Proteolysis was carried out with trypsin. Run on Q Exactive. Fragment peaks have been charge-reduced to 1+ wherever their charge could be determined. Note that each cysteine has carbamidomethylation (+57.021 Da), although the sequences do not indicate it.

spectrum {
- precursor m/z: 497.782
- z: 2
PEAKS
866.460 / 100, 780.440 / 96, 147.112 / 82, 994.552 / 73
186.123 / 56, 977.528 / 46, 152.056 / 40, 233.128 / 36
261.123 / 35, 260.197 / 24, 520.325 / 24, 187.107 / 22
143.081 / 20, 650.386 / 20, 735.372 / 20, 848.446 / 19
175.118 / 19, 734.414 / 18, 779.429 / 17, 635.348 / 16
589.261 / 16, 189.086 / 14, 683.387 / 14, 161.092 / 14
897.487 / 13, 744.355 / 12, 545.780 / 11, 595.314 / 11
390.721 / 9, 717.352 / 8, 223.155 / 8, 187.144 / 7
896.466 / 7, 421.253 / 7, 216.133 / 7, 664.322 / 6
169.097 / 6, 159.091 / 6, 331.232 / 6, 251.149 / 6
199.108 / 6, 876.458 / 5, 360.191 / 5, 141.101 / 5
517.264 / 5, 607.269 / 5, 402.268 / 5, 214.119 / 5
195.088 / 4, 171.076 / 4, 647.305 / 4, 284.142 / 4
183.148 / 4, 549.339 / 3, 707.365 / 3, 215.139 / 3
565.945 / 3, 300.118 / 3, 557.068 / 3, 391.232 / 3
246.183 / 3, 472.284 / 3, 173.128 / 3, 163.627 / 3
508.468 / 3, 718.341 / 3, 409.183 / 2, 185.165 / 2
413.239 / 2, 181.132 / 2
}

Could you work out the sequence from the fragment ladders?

Precursor m/z 497.782, charge 2+, neutral mass 993.549 Da.

y ladder (C-terminus first), start = water + proton (19.018):
y1 147.112: +128.094 = K
y2 260.197: +113.085 = L/I
y3 331.232: +71.035 = A
y4 402.268: +71.036 = A
y5 549.339: +147.071 = F
y6 650.386: +101.047 = T
y7 779.429: +129.043 = E
y8 866.460: +87.031 = S
Subtracting the last y ion from MH+: 128.10 = K

The b series goes from the N-terminus, and its starting value is a proton (1.007):
b2 216.133: +215.126 = a gap that fits K + S (order open)
b ion 664.322: +448.189 = an unresolved gap
b ion 735.372: +71.050 = A
b ion 848.446: +113.074 = L/I
Delta mass, final b ion to full peptide (MH+ minus water): 128.10 = K

The matched sequence, KSETFAALK, has a theoretical mass of 993.549 Da. These steps cannot tell L from I.

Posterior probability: 0.99
Annotated peaks: 147.112 y1, 199.108 b2-NH3, 216.133 b2, 260.197 y2, 331.232 y3, 402.268 y4, 549.339 y5, 647.305 b6-NH3, 650.386 y6, 664.322 b6, 717.352 b7-H2O, 718.341 b7-NH3, 735.372 b7, 779.429 y7, 848.446 b8, 866.460 y8, 994.552 prec